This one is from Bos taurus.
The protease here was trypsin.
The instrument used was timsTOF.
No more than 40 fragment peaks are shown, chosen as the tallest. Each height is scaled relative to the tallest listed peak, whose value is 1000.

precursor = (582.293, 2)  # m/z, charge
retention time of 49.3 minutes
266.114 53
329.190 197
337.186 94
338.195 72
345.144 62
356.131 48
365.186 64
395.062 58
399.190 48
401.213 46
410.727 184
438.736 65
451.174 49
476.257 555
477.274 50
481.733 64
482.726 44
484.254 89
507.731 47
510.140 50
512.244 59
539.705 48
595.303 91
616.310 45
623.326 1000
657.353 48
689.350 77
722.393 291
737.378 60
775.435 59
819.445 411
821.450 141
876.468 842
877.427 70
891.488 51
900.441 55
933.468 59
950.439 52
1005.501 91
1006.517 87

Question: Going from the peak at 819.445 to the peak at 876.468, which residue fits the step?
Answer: The gap comes to 57.023. The residue that fits is glycine (G), residue mass 57.021.

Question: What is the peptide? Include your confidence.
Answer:
1) ASEGPVFFPGR 0.99

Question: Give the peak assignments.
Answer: 329.190 y3, 476.257 y4, 623.326 y5, 722.393 y6, 819.445 y7, 876.468 y8, 438.736 y8^2, 1005.501 y9, 345.144 b4, 401.213 internal GPVF